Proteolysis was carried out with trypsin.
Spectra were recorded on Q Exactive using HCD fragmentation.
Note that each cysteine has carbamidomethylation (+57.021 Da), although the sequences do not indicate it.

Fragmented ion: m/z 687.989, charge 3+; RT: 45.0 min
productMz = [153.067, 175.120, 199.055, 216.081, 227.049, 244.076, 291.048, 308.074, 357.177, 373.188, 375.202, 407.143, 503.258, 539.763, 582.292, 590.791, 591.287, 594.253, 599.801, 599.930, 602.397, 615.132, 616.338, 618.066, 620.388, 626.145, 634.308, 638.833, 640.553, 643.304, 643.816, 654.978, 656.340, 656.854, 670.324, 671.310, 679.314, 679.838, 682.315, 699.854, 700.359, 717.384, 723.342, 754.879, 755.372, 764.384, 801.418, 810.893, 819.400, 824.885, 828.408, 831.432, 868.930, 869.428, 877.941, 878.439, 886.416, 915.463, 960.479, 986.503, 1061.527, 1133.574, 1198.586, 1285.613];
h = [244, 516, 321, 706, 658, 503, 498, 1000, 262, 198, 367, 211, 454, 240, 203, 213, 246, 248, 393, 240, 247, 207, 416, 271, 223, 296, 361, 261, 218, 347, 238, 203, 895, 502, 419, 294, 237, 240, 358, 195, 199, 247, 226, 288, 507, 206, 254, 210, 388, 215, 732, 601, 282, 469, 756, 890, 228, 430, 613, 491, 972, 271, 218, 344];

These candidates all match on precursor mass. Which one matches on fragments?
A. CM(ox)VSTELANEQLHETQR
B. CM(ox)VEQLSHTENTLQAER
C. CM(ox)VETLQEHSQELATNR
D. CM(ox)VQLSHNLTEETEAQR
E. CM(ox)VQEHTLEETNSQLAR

Which one? B, CM(ox)VEQLSHTENTLQAER. Compare the matched b and y ions: 6 for A, 17 for B, 6 for C, 7 for D and 7 for E.

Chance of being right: 90%
Fragment assignments: 308.074 -> b2 | 1061.527 -> y9 | 878.439 -> y15^2+ isotope | 877.941 -> y15^2+ | 828.408 -> y14^2+ | 960.479 -> y8 | 831.432 -> y7 | 175.120 -> y1 | 755.372 -> y13-NH3^2+ | 244.076 -> b2-CH4SO | 869.428 -> y15-NH3^2+ | 503.258 -> y4 | 616.338 -> y5 | 599.801 -> y10^2+ | 819.400 -> y14-H2O^2+ | 375.202 -> y3 | 634.308 -> y11-H2O^2+ | 682.315 -> precursor-NH3^3+ | 643.304 -> y11^2+ | 1285.613 -> y11 | 754.879 -> y13-H2O^2+ | 868.930 -> y15-H2O^2+ | 357.177 -> int. VEQ | 717.384 -> y6 | 591.287 -> y10-NH3^2+ | 1198.586 -> y10 | 590.791 -> y10-H2O^2+ | 407.143 -> b3 | 700.359 -> y6-NH3 | 699.854 -> y12^2+